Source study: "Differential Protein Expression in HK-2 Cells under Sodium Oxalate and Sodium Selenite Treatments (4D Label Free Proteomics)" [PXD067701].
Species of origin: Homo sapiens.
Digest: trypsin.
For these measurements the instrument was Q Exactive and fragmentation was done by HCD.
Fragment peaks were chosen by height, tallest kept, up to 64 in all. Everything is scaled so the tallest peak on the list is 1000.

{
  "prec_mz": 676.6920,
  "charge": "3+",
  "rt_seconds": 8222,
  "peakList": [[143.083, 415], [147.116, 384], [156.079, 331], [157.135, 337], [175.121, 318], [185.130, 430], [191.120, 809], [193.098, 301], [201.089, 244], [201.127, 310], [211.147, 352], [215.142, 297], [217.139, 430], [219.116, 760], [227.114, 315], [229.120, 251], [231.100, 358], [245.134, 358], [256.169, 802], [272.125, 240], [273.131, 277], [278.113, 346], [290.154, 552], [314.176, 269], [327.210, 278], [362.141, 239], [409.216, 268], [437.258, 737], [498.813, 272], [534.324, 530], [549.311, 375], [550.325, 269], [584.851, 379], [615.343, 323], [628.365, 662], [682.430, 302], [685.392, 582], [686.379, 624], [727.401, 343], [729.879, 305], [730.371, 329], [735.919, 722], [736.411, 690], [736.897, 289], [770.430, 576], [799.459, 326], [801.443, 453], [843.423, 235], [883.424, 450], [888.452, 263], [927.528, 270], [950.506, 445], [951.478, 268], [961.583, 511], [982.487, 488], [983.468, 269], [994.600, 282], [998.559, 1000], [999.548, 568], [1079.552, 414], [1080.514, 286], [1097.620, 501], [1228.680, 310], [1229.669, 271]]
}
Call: IPELGEEDVYIGYLPLAH - 90%
Chemical formula: C95H142N20O29; Intensity explained: 12%; Backbone bonds with an ion: 7 of 17; Protein: Fatty acid CoA ligase Acsl3 (ACSL3, O95573); Location: 315-332; Termini: one end was not made by the enzyme; Stretches of unproven order: I1-P2, E3-D8, Y10-I11, G12-L14, P15-L16
Marked peaks: 156.079 -> y1, 227.114 -> y2, 437.258 -> y4, 770.430 -> y7, 211.147 -> b2, 883.424 -> b8, 982.487 -> b9